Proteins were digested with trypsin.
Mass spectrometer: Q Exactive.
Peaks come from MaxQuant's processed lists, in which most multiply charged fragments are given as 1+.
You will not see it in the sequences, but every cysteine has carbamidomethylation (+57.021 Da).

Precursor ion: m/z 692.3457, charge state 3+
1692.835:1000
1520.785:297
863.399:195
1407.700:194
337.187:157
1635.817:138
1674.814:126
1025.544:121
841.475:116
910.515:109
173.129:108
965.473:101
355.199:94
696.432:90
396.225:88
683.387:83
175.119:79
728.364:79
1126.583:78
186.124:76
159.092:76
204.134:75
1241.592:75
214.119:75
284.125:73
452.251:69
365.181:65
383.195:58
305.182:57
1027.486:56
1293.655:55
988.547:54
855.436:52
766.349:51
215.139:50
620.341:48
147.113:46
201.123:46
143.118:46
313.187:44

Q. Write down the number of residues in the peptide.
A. Number of residues: 20.

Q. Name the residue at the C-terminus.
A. K = lysine.

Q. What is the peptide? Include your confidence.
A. {"(pyro)-QATVGDINTARPGMLDFTGK": "99%"}

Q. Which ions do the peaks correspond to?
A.
| m/z | ion |
|---|---|
| 147.113 | y1+ |
| 173.129 | int(TV-CO) |
| 186.124 | y2-H2O+ |
| 201.123 | int(TV) |
| 204.134 | y2+ |
| 284.125 | b3+ |
| 305.182 | y3+ |
| 355.199 | a4+ |
| 365.181 | b4-H2O+ |
| 383.195 | b4+ |
| 452.251 | y4+ |
| 965.473 | y9+ |
| 1293.655 | y12+ |
| 1407.700 | y13+ |
| 1520.785 | y14+ |
| 1635.817 | y15+ |
| 1674.814 | y16-H2O+ |
| 1692.835 | y16+ |

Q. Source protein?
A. ACB domain-containing protein (NEMVEDRAFT_v1g81002, A7RG39), residues 29 to 48.